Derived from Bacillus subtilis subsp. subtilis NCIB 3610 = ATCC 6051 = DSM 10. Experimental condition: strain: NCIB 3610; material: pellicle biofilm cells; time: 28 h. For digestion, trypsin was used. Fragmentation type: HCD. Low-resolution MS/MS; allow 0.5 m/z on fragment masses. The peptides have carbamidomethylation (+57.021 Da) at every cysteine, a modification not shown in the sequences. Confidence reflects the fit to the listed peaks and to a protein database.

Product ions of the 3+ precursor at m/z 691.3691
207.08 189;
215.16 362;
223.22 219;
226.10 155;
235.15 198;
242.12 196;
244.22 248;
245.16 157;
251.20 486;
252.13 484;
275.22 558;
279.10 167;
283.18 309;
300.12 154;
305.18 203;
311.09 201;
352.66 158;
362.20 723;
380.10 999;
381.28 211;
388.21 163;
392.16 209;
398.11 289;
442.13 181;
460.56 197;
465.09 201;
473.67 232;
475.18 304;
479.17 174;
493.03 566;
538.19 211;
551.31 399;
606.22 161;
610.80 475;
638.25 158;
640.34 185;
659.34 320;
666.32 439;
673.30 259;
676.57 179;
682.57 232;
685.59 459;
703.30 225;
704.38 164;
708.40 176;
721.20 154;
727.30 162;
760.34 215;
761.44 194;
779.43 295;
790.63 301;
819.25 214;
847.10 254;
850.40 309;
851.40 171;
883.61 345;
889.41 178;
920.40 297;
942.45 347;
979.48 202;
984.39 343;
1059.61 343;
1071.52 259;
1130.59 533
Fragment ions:
| m/z | ion |
|---|---|
| 380.10 | b3 |
| 275.22 | y2 |
| 610.80 | y15+++ |
| 685.59 | parent-H2O+++ |
| 666.32 | y5 |
| 551.31 | y4 |
| 215.16 | a2 |
| 850.40 | y7 |
| 475.18 | b4-H2O |
| 790.63 | y13++ |
| 779.43 | y6 |
| 847.10 | y14++ |
| 473.67 | b8-H2O++ |
| 703.30 | b6-H2O |
| 381.28 | b3 M+1 |
| 538.19 | b9-H2O++ |
| 979.48 | y8 |
| 676.57 | y11++ |
| 851.40 | y7 M+1 |
| 388.21 | y3 |
| 606.22 | b5 |
| 638.25 | b11-H2O++ |
| 721.20 | b6 |
Shortlist:
1. ELHLLDKDEEAIDYLKK	99%
Mods: none | Calculated monoisotopic mass: 2071.0837 Da | Intensity explained: 40% | Cleavages seen: 12 of 16 | Taxon: Bacillus subtilis | Neutral mass: 2071.085 Da | Residues whose order the peaks leave open: E1-L2, K7-E9